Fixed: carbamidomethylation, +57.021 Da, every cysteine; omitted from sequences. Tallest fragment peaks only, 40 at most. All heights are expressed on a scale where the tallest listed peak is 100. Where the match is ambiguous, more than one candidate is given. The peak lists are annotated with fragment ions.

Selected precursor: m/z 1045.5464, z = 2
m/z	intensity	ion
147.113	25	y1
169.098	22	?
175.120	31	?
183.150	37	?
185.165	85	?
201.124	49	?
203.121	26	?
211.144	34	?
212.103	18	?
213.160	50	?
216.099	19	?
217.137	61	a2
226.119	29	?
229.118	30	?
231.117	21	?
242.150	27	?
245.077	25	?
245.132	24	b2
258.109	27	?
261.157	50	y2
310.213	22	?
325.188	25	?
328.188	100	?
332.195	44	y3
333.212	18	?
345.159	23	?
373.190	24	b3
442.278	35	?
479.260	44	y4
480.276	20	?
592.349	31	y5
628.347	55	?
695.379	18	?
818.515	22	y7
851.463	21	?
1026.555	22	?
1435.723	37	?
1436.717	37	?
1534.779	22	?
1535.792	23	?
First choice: MLQEDELQDAVLLLFANK (90%)
Modified residues: none
Bond coverage: 8 of 17
Observed mass: 2089.078 Da
Residues the ladder does not order: M1-L2, E4-V11
Probable co-eluting peptide: MVNPIVFFDIAVDGEPLGR (2+), giving 175.120 -> y1, 231.117 -> b2, 345.159 -> b3, 442.278 -> y4, 628.347 -> y6, 1026.555 -> y10, 1435.723 -> y13

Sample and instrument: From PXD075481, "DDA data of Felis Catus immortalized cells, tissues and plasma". The analysed material came from Felis catus. Sample details: material: brain tissue; health: healthy. The proteins underwent trypsin digestion. Tandem mass spectra were obtained on Q Exactive HF by means of HCD fragmentation.